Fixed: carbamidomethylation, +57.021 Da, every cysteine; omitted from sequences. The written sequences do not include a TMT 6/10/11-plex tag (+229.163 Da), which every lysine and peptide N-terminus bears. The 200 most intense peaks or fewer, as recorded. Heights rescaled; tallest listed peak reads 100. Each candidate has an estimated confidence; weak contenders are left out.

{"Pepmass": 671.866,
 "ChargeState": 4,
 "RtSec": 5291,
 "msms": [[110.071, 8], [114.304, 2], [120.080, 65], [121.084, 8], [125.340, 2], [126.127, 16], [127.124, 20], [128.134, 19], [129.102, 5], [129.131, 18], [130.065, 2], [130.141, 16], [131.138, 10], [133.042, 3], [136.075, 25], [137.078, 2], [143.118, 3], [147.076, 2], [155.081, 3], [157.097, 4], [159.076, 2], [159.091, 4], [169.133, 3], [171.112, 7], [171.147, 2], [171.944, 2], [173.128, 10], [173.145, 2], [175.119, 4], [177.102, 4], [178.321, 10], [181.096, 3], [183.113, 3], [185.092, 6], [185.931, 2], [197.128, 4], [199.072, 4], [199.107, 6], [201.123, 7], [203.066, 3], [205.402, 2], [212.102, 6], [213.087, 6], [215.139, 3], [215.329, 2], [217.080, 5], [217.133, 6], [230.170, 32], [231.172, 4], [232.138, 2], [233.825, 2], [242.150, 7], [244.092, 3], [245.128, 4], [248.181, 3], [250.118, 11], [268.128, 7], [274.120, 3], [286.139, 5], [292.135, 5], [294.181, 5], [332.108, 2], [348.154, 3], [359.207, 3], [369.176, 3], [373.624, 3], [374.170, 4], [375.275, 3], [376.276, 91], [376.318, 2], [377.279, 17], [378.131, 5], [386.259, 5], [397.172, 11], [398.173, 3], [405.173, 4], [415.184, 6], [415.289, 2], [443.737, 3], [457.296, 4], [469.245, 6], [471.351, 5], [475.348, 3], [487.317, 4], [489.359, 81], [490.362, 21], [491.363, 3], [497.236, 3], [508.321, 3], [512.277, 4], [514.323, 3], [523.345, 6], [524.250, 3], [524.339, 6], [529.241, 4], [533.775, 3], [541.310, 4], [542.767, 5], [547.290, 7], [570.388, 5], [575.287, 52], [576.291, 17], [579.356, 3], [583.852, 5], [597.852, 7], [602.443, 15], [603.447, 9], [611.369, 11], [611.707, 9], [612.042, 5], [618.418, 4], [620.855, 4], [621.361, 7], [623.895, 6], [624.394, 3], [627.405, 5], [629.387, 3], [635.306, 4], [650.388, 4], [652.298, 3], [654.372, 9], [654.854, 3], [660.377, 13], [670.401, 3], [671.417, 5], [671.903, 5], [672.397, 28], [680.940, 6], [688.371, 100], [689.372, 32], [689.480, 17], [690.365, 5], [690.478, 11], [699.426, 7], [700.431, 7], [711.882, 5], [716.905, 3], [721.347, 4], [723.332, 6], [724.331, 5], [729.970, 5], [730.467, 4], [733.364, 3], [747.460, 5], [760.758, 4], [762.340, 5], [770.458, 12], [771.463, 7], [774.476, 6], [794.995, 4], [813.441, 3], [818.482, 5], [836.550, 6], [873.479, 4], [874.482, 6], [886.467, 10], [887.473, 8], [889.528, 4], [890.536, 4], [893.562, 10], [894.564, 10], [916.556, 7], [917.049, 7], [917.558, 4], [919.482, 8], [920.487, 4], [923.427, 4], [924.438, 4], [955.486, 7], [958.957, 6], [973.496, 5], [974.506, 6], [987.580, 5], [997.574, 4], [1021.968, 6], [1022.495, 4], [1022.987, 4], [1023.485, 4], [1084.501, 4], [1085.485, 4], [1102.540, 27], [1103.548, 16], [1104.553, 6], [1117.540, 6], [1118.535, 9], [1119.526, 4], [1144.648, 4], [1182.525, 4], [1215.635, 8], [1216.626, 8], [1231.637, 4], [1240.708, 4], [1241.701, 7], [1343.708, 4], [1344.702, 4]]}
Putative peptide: ESEIPTSEIQTPSYGFSLLK - confident
Matched intensity: 60%
Cleavages seen: 15 of 19
Protein's organism: Homo sapiens
Precursor neutral mass: 2683.435 Da
Residues the ladder does not order: S2-E3, P5-T6, P12-Y14
Peaks accounted for: 120.080: imm(F), 121.084: imm(F) isotope, 126.127: reporter ion, 127.124: reporter ion, 128.134: reporter ion, 129.131: reporter ion, 130.141: reporter ion, 131.138: reporter ion, 136.075: imm(Y), 137.078: imm(Y) isotope, 157.097: PS-CO internal, 171.112: PT-CO internal, 173.128: SL-CO internal, 181.096: PT-H2O internal, 183.113: SL-H2O internal, 185.092: PS internal, 199.072: SE-H2O internal, 199.107: PT internal, 201.123: SL internal, 217.080: SE internal, 230.170: tag ion, 231.172: tag ion isotope, 242.150: IQ internal, 268.128: PTS-H2O internal, 286.139: PTS internal, 348.154: PSY internal, 359.207: b(1), 376.276: y(1), 377.279: y(1) isotope, 405.173: PSYG internal, 415.184: PTSE internal, 471.351: y(2)-H2O, 489.359: y(2), 490.362: y(2) isotope, 491.363: y(2) 2nd isotope, 547.290: a(3), 575.287: b(3), 576.291: b(3) isotope, 602.443: y(3), 603.447: y(3) isotope, 620.855: y(9)^2, 621.361: y(9)^2 isotope, 660.377: a(4), 688.371: b(4), 689.372: b(4) isotope, 689.480: y(4), 690.478: y(4) isotope, 836.550: y(5), 886.467: b(6), 887.473: b(6) isotope, 893.562: y(6), 894.564: y(6) isotope, 955.486: b(7)-H2O, 973.496: b(7), 974.506: b(7) isotope, 1102.540: b(8), 1103.548: b(8) isotope, 1104.553: b(8) 2nd isotope, 1215.635: b(9), 1240.708: y(9), 1343.708: b(10), 1344.702: b(10) isotope

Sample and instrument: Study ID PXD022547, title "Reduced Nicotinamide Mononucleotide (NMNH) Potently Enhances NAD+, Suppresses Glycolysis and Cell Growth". Taxon: Homo sapiens. Recorded for this sample: material: cultured cells. Protease for the digest: trypsin. Acquisition: HCD on Orbitrap Fusion Lumos.